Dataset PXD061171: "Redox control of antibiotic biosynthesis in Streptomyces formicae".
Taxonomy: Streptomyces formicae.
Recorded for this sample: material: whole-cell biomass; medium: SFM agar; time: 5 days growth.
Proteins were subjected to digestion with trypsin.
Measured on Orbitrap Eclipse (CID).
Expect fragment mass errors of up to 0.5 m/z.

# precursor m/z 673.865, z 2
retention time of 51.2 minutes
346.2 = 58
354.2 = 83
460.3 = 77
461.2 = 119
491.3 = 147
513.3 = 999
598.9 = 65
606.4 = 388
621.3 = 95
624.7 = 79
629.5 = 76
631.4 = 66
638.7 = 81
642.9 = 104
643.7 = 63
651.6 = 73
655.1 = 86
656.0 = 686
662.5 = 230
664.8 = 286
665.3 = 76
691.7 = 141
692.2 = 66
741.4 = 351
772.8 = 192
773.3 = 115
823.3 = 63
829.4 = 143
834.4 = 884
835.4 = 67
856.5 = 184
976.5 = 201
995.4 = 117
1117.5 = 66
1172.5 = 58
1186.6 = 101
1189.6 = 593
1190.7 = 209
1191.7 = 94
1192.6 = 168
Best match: [+304.2071]-ADDIDAAPVR (confidence 99%)
Modified residues: a TMTpro tag on the N-terminus | Calculated monoisotopic mass: 1345.7162 Da | Cleavages seen: 5 of 9 | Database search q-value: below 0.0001 | Protein match: SSD domain-containing protein (KY5_6330c, A0A291QIG3) | Location: 451-460 | Species: Streptomyces formicae | Order not fixed by the main ion series: A1-D2, I4-D5, P8-V9
Peak annotations: 513.3 -> y(5), 741.4 -> y(7), 856.5 -> y(8), 491.3 -> b(2), 606.4 -> b(3), 834.4 -> b(5), 976.5 -> b(7), 1172.5 -> b(9), 354.2 -> y(3)-NH3, 664.8 -> p-H2O^2+, 835.4 -> b(5) isotope